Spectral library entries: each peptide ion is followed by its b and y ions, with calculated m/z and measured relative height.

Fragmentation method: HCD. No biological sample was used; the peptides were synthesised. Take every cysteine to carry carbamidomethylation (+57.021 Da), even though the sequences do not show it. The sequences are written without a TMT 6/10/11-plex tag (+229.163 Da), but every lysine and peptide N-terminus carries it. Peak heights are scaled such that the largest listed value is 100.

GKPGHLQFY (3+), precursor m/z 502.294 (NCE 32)
182.081	5	y1
322.728	2	b2^2
329.150	6	y2
399.766	18	b4^2
468.295	100	b5^2
524.837	43	b6^2
588.866	20	b7^2
644.450	1	b2

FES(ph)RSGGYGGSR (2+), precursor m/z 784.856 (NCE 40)
175.119	100	y1
262.151	9	y2
319.172	17	y3
376.194	12	y4
377.239	47	b1
448.720	12	y9^2
506.281	69	b2
539.257	13	y5
596.279	13	y6
653.300	26	y7
740.332	38	y8

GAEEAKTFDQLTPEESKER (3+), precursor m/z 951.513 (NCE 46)
120.081	4	immonium F
175.119	59	y1
287.192	45	b1
304.162	9	y2
358.229	38	b2
374.729	5	y4^2
439.251	4	y5^2
487.271	58	b3
522.808	17	b6^2
552.298	8	y7^2
573.332	9	b7^2
616.314	72	b4
646.866	7	b8^2
659.364	14	y9^2
661.419	5	y3
687.351	31	b5
704.380	100	b9^2
748.451	30	y4
768.409	13	b10^2
824.951	4	b11^2
877.494	17	y5
988.522	5	b14^2
1006.537	5	y6
1103.589	33	y7
1204.637	9	y8
1317.721	4	y9
1407.752	4	b9
1445.780	7	y10

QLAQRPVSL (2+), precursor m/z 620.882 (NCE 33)
132.102	4	y1
219.134	23	y2
318.202	1	y3
358.229	58	b1
413.758	100	b5^2
415.255	25	y4
462.285	4	b6^2
471.313	29	b2
511.819	24	b7^2
542.350	29	b3
555.335	29	b8^2
571.356	7	y5
670.409	15	b4
699.415	7	y6
770.452	19	y7
826.510	5	b5
883.536	25	y8

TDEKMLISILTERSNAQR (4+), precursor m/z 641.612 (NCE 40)
175.119	100	y1
303.178	10	y2
331.218	10	b1
366.199	25	y6^2
374.215	10	y3
430.720	4	y7^2
446.245	46	b2
466.776	38	b4^2
481.244	4	y8^2
488.258	10	y4
532.297	69	b5^2
537.786	4	y9^2
575.287	40	b3
588.839	79	b6^2
594.328	4	y10^2
637.844	17	y11^2
645.381	40	b7^2
663.720	8	y15^3
688.897	65	b8^2
694.386	10	y12^2
706.735	17	y16^3
730.745	8	b15^3
745.077	12	y17^3
745.439	29	b9^2
750.928	8	y13^2
754.424	4	b16^3
797.110	19	b17^3
816.448	10	y14^2
917.026	4	b12^2
1117.112	6	y17^2